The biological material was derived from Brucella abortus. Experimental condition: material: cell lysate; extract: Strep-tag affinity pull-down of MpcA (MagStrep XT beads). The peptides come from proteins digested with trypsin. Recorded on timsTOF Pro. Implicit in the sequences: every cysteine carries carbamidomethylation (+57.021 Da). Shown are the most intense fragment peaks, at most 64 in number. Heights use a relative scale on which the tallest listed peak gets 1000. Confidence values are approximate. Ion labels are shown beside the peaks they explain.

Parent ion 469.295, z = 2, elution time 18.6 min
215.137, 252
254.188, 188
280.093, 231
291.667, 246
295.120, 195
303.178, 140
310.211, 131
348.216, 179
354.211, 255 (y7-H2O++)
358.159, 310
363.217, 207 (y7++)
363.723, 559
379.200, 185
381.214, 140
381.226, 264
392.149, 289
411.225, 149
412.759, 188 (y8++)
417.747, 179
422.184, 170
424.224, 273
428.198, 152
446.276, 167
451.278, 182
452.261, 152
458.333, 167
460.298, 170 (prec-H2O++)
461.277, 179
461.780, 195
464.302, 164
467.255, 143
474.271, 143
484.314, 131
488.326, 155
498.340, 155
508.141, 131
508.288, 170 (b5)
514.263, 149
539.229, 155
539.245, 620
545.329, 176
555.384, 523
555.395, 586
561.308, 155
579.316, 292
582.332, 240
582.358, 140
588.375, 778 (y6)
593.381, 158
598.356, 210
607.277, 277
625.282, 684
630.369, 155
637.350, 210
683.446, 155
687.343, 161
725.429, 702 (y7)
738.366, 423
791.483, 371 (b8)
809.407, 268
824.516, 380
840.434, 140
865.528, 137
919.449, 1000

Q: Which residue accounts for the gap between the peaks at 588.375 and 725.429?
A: The gap equals 137.054 and corresponds to histidine (H), which has a residue mass of 137.059.

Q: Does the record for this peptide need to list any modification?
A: No, there is none to report.

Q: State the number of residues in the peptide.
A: The peptide is 9 residues long.

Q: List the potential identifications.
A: LVHTGLIGK (98%)
Probably mixed in: QAIEDFSK (2+, m/z 469.24): 381.214 = y3 | 625.282 = y5 | 738.366 = y6 | 809.407 = y7